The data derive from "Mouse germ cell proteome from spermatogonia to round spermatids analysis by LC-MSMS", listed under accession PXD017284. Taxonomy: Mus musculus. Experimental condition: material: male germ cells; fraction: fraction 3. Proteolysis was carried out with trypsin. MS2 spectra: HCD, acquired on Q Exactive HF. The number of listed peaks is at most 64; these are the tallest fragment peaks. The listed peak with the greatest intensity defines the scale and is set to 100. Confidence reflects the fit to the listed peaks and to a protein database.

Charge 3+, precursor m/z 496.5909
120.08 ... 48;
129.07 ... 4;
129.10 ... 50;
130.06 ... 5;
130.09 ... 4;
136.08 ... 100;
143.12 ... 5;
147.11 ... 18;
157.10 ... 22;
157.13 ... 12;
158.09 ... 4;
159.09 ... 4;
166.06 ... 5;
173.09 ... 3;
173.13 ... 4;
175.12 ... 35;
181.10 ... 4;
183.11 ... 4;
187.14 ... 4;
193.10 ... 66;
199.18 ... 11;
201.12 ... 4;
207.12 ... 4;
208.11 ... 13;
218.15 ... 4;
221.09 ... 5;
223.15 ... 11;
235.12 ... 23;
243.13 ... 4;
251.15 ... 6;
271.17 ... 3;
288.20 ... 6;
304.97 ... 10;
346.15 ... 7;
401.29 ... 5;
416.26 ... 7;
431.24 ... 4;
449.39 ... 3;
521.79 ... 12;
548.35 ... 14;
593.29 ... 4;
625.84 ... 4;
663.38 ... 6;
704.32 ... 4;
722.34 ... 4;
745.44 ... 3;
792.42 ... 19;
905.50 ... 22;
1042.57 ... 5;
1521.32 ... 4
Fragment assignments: y1+ +R = 175.12 | y2+ +L = 288.20 | y3+ +L = 401.29 | y4+ +F = 548.35 | y5+ +D = 663.38 | y6+ +E = 792.42 | y8+ +HL = 1042.57 | y8++ = 521.79 | b2+ +GY = 221.09 | y1-NH3+ = 158.09 | y2-NH3+ = 271.17 | a2+ = 193.10 | internal-PH-CO = 207.12 | internal-HL-CO = 223.15 | internal-PH = 235.12 | internal-LE = 243.13 | internal-HL = 251.15 | immonium F = 120.08 | immonium Y = 136.08
Best match: GYQPHLEDFLLR - 0.99
Formula: C69H102N18O19 | Monoisotopic mass: 1486.7569 Da | Intensity explained: 59% | Bonds covered: 8 of 11 | Observed mass: 1486.751 Da | Order taken from the database: G1-Y2, Q3-P4, H5-L6